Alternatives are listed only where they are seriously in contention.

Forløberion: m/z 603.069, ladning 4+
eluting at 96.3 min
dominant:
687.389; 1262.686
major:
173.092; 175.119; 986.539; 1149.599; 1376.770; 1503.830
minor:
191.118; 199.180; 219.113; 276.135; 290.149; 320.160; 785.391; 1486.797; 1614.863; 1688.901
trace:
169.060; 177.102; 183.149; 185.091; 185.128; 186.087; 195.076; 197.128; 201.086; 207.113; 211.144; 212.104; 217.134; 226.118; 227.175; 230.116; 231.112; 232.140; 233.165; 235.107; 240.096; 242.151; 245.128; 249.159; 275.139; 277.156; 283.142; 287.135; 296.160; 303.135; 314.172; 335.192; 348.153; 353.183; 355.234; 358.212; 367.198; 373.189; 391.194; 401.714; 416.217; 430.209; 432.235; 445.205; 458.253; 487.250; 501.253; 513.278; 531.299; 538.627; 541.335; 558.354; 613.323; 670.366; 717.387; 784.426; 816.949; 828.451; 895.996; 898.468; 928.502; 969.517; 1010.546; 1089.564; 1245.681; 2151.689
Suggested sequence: TAFAGATTGQQLLYALDEQVRR (confidence 99%)
PTMs: none | Chemical formula: C105H169N31O34 | Monoisotopic mass: 2408.2448 Da | Backbone bonds with an ion: 13 of 21 | Protein match: succinate dehydrogenase (sdhA, A0A0B6AK92) | Location: 124-145 | Species: Priestia megaterium | Measured neutral mass: 2408.247 Da
Interpreted peaks:
175.119	y(1)
558.354	y(4)
687.389	y(5)
401.714	y(6)++
458.253	y(7)++
986.539	y(8)
1149.599	y(9)
1262.686	y(10)
1503.830	y(12)
1688.901	y(14)
173.092	b(2)
320.160	b(3)
391.194	b(4)
670.366	y(5)-NH3
335.192	y(5)-H2O++
785.391	y(6)-NH3
898.468	y(7)-NH3
969.517	y(8)-NH3
1486.797	y(12)-NH3
1614.863	y(13)-NH3
373.189	b(4)-H2O
430.209	b(5)-H2O
185.128	int AL
186.087	int GQ
191.118	int AF-CO
199.180	int LL-CO
207.113	int YA-CO
219.113	int AF
227.175	int LL
235.107	int YA
242.151	int QL
249.159	int LY-CO
276.135	int FAG
277.156	int LY
287.135	int TGQ
290.149	int AFA
355.234	int QLL
513.278	int EQVR

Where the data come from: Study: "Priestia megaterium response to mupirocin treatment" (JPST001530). Species of origin: Priestia megaterium NBRC 15308 = ATCC 14581. Proteomic analysis of Priestia megaterium cells on a Q Exactive mass spectrometer. Experimental condition: strain: NBRC 15308 (ATCC 14581). Cleavage enzyme: trypsin. Spectrometer: Q Exactive.